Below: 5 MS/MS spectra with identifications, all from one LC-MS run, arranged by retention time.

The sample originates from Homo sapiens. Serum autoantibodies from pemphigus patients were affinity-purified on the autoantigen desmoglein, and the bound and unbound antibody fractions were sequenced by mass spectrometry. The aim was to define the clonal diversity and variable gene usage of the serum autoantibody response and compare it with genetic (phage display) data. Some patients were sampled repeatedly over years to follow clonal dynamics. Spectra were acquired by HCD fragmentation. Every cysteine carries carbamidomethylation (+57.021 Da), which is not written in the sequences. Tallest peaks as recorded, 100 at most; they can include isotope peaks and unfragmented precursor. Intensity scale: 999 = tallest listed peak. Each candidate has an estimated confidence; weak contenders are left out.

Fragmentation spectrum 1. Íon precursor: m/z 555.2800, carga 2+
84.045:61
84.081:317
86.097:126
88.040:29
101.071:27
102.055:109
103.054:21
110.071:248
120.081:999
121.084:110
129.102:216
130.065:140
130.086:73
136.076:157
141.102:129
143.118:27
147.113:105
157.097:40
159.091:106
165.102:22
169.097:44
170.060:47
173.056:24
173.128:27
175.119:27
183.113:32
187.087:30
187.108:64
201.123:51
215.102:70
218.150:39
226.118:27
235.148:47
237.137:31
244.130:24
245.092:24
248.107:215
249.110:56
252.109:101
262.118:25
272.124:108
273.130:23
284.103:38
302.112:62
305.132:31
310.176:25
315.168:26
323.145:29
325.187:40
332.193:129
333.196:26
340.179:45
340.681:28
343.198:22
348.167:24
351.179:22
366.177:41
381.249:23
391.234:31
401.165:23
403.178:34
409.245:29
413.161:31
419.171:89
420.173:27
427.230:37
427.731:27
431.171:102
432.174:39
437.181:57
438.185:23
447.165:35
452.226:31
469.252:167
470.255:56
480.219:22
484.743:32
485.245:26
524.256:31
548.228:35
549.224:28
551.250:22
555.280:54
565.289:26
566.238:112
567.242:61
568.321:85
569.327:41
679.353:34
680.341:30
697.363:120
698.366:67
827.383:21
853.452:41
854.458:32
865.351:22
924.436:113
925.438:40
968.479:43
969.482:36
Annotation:
147.113 y1
218.150 y2
332.193 y3
469.252 y4
568.321 y5
697.363 y6
853.452 y8
427.230 y8^2+
968.479 y9
484.743 y9^2+
129.102 y1-H2O
130.086 y1-NH3
201.123 y2-NH3
315.168 y3-NH3
452.226 y4-NH3
679.353 y6-H2O
680.341 y6-NH3
340.179 y6-H2O^2+
555.280 p^2+
272.124 int(DGV)
323.145 int(HNA)
348.167 int(EVH-H2O)
351.179 int(VHN)
366.177 int(EVH)
401.165 int(DGVE)
480.219 int(EVHN)
84.045 imm(E-H2O)
84.081 imm(K-NH3)
88.040 imm(D)
102.055 imm(E)
110.071 imm(H)
273.130 int(DGV) M+1
333.196 y3 M+1
340.681 y6-H2O^2+ M+1
427.731 y8^2+ M+1
470.255 y4 M+1
485.245 y9^2+ M+1
569.327 y5 M+1
698.366 y6 M+1
854.458 y8 M+1
969.482 y9 M+1
Best hit: [Acetyl]-VDGVEVHNAK
Assignment confidence: 90%
Not ruled out: -
Formula: C47H76N14O17; Matched intensity: 40%; Measured neutral mass: 1108.545 Da

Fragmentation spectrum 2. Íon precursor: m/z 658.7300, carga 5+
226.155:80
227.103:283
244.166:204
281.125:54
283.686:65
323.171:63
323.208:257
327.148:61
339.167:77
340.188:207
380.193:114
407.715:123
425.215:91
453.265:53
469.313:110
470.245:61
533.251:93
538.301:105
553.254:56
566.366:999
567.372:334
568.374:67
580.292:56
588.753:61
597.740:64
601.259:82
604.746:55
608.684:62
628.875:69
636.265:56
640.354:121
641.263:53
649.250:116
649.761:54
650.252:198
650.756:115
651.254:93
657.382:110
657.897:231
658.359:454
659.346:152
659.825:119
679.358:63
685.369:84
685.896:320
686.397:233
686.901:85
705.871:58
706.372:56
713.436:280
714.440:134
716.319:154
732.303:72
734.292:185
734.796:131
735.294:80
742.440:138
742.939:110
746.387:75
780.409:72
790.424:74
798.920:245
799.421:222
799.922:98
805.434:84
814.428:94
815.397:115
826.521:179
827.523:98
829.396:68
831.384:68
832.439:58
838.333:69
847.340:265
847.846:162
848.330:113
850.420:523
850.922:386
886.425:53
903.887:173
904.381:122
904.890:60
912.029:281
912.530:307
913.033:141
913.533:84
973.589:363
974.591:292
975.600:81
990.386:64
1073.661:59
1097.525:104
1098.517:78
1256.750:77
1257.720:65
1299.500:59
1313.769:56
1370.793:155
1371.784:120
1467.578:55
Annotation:
244.166 y2
469.313 y4
566.366 y5
283.686 y5^2+
713.436 y6
826.521 y7
973.589 y8
1256.750 y11
628.875 y11^2+
1313.769 y12
1370.793 y13
685.896 y13^2+
742.440 y14^2+
912.029 y17^2+
1299.500 b10
650.252 b10^2+
1467.578 b12
734.292 b12^2+
847.340 b14^2+
903.887 b15^2+
226.155 y2-H2O
838.333 b14-H2O^2+
227.103 int(PE)
323.208 int(PPK)
340.188 int(PEL)
567.372 y5 M+1
568.374 y5 M+2
650.756 b10^2+ M+1
651.254 b10^2+ M+2
686.397 y13^2+ M+1
686.901 y13^2+ M+2
714.440 y6 M+1
734.796 b12^2+ M+1
735.294 b12^2+ M+2
742.939 y14^2+ M+1
827.523 y7 M+1
847.846 b14^2+ M+1
904.381 b15^2+ M+1
904.890 b15^2+ M+2
912.530 y17^2+ M+1
913.033 y17^2+ M+2
913.533 y17^2+ M+3
974.591 y8 M+1
975.600 y8 M+2
Best hit: [Acetyl]-CDKTHTCPPCPAPELLGGPSVFLFPPKPK
Assignment confidence: 99%
Not ruled out: -
Formula: C149H229N37O41S3; Matched intensity: 56%; Measured neutral mass: 3288.614 Da

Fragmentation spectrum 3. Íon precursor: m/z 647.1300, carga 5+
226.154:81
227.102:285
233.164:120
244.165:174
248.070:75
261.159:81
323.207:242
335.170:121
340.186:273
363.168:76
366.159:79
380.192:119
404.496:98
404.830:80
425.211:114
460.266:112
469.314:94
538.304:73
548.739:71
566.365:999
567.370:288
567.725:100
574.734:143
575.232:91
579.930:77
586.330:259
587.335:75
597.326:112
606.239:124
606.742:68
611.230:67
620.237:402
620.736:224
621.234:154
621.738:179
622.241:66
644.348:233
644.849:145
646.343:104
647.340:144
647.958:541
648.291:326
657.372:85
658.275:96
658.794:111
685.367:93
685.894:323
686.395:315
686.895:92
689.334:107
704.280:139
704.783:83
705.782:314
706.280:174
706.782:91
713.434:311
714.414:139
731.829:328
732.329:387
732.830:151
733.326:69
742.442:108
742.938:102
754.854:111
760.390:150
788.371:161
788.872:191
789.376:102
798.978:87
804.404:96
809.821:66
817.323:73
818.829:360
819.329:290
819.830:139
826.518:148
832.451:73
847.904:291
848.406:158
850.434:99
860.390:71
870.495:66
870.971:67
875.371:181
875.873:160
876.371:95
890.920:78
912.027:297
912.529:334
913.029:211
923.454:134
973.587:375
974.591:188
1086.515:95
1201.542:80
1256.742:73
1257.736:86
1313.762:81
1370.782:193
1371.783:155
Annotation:
244.165 y2
469.314 y4
566.365 y5
713.434 y6
826.518 y7
973.587 y8
1256.742 y11
1313.762 y12
1370.782 y13
685.894 y13^2+
742.442 y14^2+
798.978 y15^2+
912.027 y17^2+
226.154 y2-H2O
809.821 b14-NH3^2+
248.070 a2
323.207 int(PPK)
340.186 int(PEL)
567.370 y5 M+1
686.395 y13^2+ M+1
686.895 y13^2+ M+2
742.938 y14^2+ M+1
912.529 y17^2+ M+1
913.029 y17^2+ M+2
974.591 y8 M+1
1257.736 y11 M+1
1371.783 y13 M+1
Best hit: CDTPPPCPRCPAPELLGGPSVFLFPPKPK
Assignment confidence: 90%
Not ruled out: -
Formula: C147H227N37O39S3; Matched intensity: 35%; Protein match: Immunoglobulin heavy constant gamma 3 (IGHG3, P01860); Measured neutral mass: 3230.614 Da

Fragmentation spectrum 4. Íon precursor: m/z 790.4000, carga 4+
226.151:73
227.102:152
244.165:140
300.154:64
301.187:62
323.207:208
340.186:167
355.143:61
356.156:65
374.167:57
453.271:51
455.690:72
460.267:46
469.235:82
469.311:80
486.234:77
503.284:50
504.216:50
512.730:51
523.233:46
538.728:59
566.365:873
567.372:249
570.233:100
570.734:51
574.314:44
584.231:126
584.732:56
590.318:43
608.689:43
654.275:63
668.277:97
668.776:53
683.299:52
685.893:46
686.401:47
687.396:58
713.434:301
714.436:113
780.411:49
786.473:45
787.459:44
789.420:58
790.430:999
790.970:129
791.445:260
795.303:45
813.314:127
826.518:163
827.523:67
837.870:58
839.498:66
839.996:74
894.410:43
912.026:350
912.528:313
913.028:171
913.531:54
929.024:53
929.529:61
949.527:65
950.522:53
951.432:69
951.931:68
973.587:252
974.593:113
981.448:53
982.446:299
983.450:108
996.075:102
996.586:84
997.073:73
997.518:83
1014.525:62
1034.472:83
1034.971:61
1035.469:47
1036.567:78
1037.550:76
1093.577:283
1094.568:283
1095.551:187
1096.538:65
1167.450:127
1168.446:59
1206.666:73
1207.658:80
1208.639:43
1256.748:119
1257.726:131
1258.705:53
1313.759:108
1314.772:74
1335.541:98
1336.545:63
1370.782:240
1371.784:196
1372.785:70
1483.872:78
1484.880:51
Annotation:
244.165 y2
469.311 y4
566.365 y5
713.434 y6
826.518 y7
973.587 y8
1256.748 y11
1313.759 y12
1370.782 y13
685.893 y13^2+
1483.872 y14
929.024 y17^2+
323.207 int(PPK)
355.143 int(PPC)
567.372 y5 M+1
686.401 y13^2+ M+1
714.436 y6 M+1
827.523 y7 M+1
929.529 y17^2+ M+1
974.593 y8 M+1
1314.772 y12 M+1
1371.784 y13 M+1
1372.785 y13 M+2
1484.880 y14 M+1
Best hit: SKYGPPCPSCPAPEFLGGPSVFLFPPKPK
Assignment confidence: 90%
Not ruled out: -
Formula: C149H220N34O38S2; Matched intensity: 32%; Protein match: Immunoglobulin heavy constant gamma 4 (IGHG4, P01861); Measured neutral mass: 3157.571 Da

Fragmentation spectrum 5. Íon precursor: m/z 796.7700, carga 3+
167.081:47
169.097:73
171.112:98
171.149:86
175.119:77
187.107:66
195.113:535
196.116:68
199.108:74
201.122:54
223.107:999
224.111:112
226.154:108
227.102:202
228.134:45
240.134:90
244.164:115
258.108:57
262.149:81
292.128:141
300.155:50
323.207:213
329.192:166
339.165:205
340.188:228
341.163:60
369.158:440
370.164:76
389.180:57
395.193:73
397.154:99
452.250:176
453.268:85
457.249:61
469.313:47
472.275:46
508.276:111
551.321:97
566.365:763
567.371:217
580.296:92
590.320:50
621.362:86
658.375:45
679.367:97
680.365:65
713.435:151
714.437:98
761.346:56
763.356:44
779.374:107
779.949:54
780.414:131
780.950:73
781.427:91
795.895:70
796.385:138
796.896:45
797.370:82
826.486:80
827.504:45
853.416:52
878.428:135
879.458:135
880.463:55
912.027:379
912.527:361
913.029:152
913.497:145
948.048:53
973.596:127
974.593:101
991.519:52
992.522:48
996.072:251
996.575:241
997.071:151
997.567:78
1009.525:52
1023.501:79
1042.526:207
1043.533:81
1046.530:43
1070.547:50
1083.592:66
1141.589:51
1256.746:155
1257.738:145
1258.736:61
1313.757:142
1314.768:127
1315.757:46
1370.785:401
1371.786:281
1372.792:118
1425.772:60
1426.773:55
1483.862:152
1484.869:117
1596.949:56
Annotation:
244.164 y2
469.313 y4
566.365 y5
713.435 y6
973.596 y8
1256.746 y11
1313.757 y12
1370.785 y13
1483.862 y14
1596.949 y15
912.027 y17^2+
996.072 y19^2+
226.154 y2-H2O
228.134 int(LGG)
323.207 int(PPK)
340.188 int(PEL)
395.193 int(PAPE)
453.268 int(PELL)
508.276 int(PAPEL)
621.362 int(PAPELL)
567.371 y5 M+1
714.437 y6 M+1
912.527 y17^2+ M+1
913.029 y17^2+ M+2
974.593 y8 M+1
996.575 y19^2+ M+1
997.071 y19^2+ M+2
997.567 y19^2+ M+3
1257.738 y11 M+1
1258.736 y11 M+2
1314.768 y12 M+1
1371.786 y13 M+1
1372.792 y13 M+2
1484.869 y14 M+1
Best hit: [Carbamyl]-PPCPAPELLGGPSVFLFPPKPK
Assignment confidence: 90%
Not ruled out: -
Formula: C114H174N26O28S; Matched intensity: 45%; Measured neutral mass: 2387.288 Da